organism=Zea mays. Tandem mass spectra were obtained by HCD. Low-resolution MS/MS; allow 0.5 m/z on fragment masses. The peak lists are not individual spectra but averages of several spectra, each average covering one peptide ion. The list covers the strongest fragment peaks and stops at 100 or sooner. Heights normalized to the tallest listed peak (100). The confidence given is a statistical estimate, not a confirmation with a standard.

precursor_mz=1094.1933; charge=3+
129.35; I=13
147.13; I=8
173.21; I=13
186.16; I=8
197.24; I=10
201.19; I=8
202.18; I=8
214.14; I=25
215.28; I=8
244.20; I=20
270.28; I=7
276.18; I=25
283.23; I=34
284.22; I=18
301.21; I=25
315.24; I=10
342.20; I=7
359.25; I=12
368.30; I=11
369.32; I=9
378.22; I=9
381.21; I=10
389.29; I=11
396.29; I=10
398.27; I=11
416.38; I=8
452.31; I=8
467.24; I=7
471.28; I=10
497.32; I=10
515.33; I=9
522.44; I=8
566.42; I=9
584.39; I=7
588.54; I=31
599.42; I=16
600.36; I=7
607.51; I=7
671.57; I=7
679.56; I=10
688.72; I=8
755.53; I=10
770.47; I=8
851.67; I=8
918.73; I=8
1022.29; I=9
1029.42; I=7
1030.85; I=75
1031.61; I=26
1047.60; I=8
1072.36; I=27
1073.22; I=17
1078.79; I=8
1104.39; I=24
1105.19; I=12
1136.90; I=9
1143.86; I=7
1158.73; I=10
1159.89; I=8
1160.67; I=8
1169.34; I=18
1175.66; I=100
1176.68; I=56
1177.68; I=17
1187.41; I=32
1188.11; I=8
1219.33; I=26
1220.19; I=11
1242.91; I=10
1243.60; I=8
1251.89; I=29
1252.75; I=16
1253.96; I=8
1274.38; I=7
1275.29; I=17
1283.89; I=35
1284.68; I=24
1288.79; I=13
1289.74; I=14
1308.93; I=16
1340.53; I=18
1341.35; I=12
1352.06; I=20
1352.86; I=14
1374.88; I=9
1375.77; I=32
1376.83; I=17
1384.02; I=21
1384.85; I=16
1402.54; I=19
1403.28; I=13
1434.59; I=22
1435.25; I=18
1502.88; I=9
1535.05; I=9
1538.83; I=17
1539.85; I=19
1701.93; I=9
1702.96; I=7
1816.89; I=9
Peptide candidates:
* VNSLTSIETEM[+15.9949]PFNYYSLPYC[+57.0215]RPQGGIK | 99%
PTMs: oxidation on M11 and carbamidomethylation on C21 | Chemical formula: C146H222N36O46S2 | Explained intensity: 46% | Order not shown by the fragments: V1-N2, T9-E10, P12-N14, Y20-C21, P23-I27
Explained peaks: 1175.66: y10+ | 1030.85: y17++ | 1176.68: y10+ 13C | 1283.89: y21++ | 283.23: b3-H2O+ | 1375.77: y12+ | 588.54: y10++ | 1219.33: y20++ | 301.21: b3+ | 214.14: b2+ | 1104.39: y18++ | 1434.59: y24++ | 1384.02: y23++ | 1539.85: y13+ 13C | 1340.53: y22++ | 1538.83: y13+ | 1376.83: y12+ 13C | 599.42: y6+ | 1288.79: y11+ | 396.29: b4-H2O+ | 755.53: y7+ | 497.32: b5-H2O+ | 1374.88: y23-H2O++ | 1701.93: y14+ | 515.33: b5+ | 851.67: y14++ | 147.13: y1+ | 1078.79: y9+ | 186.16: a2+ | 688.72: y12++ | 584.39: b6-H2O+ | 600.36: y6+ 13C | 1702.96: y14+ 13C